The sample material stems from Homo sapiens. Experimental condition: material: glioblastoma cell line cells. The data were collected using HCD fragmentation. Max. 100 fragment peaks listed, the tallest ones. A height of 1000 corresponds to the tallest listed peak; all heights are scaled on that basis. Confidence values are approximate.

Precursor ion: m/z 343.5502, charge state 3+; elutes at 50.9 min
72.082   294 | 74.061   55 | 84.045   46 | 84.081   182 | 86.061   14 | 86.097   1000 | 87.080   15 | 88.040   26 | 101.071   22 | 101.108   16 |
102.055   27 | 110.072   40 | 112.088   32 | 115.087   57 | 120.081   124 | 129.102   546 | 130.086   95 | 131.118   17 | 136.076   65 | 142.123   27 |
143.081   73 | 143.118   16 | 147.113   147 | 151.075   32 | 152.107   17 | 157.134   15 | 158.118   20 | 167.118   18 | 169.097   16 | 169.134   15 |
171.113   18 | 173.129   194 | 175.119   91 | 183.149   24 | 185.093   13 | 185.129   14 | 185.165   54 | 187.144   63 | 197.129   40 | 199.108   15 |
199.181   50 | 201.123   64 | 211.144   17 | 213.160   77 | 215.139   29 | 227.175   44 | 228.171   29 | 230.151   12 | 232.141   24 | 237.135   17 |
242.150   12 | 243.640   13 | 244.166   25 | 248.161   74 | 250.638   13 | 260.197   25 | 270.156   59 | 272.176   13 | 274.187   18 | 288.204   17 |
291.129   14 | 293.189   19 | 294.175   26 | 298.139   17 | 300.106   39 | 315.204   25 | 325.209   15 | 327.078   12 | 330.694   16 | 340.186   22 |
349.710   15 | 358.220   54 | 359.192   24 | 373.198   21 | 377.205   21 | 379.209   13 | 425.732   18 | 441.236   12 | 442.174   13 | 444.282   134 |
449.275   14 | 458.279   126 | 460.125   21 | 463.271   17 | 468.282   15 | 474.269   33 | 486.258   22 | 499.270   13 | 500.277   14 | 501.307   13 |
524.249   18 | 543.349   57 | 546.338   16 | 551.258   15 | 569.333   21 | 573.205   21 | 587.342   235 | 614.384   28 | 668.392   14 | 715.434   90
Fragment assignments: Imm-V 72.082, y1 2+ 74.061, Imm-E-H2O 84.045, Imm-K-NH3 84.081, Imm-L/I 86.097, Imm-K 101.108, Imm-E 102.055, y1-H2O 129.102, y1-NH3 130.086, y1 147.113, int. TV-CO 173.129, int. PI-CO 183.149, a2 187.144, b2-H2O 197.129, int. TV 201.123, int. PI 211.144, b2 215.139, int. VK 228.171, y2-H2O 230.151, y4-NH3 2+ 237.135, y2 248.161, y5 2+ 294.175, int. PIE 340.186, y6-NH3 2+ 349.710, y6 2+ 358.220, y3-H2O 359.192, y3 377.205, int. PIET 441.236, y8-H2O 2+ 449.275, y8 2+ 458.279, int. KPIE 468.282, y5-H2O 569.333, y5 587.342, y6 715.434
Ranked matches:
* LTVKPIETK (prob. 99%)
Modified residues: none
Mass error: +1.0 ppm
Share of listed intensity explained: 66%
Bonds covered: 7 of 8
Protein: PSME3-interacting protein (PSME3IP1, Q9GZU8)
Position in protein: 136-144
Species: Homo sapiens
Order not fixed by the main ion series: P5-I6